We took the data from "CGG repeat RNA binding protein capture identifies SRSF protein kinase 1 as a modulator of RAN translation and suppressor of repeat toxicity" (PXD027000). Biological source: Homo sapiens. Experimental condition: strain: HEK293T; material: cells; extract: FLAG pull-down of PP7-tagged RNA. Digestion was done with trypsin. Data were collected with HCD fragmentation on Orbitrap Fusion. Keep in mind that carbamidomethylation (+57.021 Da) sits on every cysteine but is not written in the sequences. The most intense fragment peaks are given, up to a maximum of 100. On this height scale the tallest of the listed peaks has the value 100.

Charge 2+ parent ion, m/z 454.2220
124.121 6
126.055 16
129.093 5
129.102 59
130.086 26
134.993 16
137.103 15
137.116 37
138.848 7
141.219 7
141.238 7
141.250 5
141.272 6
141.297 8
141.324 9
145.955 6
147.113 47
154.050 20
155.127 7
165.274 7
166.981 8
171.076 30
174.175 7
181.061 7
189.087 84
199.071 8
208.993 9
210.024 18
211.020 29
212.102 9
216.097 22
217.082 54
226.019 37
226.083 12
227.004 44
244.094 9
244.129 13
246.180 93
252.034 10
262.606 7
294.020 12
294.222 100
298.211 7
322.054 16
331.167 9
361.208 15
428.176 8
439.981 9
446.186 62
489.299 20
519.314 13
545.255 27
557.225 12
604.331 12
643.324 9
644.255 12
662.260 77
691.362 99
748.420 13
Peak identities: 691.362 -> y6 | 246.180 -> y2 | 189.087 -> a2 | 662.260 -> b6 | 446.186 -> SDKD internal | 129.102 -> y1-H2O | 217.082 -> b2 | 147.113 -> y1 | 130.086 -> y1-NH3 | 489.299 -> y4 | 361.208 -> y3 | 244.129 -> DK internal | 604.331 -> y5 | 644.255 -> b6-H2O | 199.071 -> b2-H2O
Top candidate: SESDKDVK
ID confidence: 99%
Alternatives: none close
Matched intensity: 50%; Cleavages seen: 6 of 7; Measured neutral mass: 906.429 Da